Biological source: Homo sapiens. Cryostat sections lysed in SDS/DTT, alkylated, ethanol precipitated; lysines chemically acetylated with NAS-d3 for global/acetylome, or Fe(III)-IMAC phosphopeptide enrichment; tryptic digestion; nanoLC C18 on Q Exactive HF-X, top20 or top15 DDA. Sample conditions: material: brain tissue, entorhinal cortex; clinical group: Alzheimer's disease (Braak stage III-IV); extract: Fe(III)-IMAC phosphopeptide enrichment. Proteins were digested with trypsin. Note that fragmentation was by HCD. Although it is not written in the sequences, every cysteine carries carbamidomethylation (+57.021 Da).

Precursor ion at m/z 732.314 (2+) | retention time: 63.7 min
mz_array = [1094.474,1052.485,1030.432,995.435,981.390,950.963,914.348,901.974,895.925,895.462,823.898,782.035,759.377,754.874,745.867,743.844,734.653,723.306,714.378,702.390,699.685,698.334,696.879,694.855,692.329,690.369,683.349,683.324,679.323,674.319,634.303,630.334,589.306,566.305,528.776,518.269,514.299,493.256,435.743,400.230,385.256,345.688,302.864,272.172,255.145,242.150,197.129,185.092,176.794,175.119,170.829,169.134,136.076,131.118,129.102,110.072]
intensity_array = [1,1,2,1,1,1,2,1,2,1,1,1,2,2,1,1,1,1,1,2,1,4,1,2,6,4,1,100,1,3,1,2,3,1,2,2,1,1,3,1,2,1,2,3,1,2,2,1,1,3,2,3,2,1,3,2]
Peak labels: 175.12 y1; 272.17 y2; 385.26 y3; 514.30 y4; 714.38 y6; 435.74 y7(2+); 493.26 y8(2+); 528.78 y9(2+); 255.15 y2-NH3; 981.39 b9-H3PO4; 1094.47 b10-H3PO4; 683.32 prec-H3PO4(2+); 723.31 prec-H2O(2+)
Best hit: (-17.03)-QES(+79.97)ADRAEELPR (confident)
Matched intensity: 60%
Source protein: Spectrin beta chain, non-erythrocytic 4 (SPTBN4, Q9H254)
Location: 2234-2245
Organism: Homo sapiens